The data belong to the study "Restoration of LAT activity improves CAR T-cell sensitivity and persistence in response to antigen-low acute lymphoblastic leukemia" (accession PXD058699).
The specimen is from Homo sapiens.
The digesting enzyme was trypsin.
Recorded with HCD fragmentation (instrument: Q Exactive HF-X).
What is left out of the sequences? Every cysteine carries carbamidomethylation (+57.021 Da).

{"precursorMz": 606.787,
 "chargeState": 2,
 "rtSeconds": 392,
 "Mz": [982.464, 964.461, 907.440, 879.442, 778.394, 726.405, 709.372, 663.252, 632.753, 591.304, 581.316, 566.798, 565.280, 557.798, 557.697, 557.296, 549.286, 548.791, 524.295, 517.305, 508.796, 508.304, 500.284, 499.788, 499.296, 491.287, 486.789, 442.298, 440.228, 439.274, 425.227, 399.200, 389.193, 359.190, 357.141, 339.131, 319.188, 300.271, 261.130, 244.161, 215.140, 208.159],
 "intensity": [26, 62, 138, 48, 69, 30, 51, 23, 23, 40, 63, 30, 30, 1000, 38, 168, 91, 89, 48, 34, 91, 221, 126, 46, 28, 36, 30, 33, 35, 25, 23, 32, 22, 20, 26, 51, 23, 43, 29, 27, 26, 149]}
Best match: DR[Label:13C(6)]FVGQS[Phospho]EGK[Label:2H(4)] - 0.99
Modified residues: a heavy SILAC label on R2, phosphorylation on S7 and a SILAC label on K10 | Formula: C41[13C]6H72[2H]4N15O20P | Monoisotopic mass: 1211.5581 Da | Matched intensity: 56% | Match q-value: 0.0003 | Protein: SAFB-like transcription modulator (SLTM, Q9NWH9) | Species: Homo sapiens | Observed mass: 1211.559 Da | Order taken from the database: D1-F3, S7-E8, G9-K10
Peak labels:
y2 208.159
b2-NH3 261.130
y3-H2O 319.188
b3 425.227
y9-H3PO4^2+ 500.284
b4 524.295
prec-H3PO4^2+ 557.798
b5 581.316
y6-H3PO4 591.304
b6 709.372
b7-H3PO4 778.394
b8-H3PO4 907.440
b9-H3PO4 964.461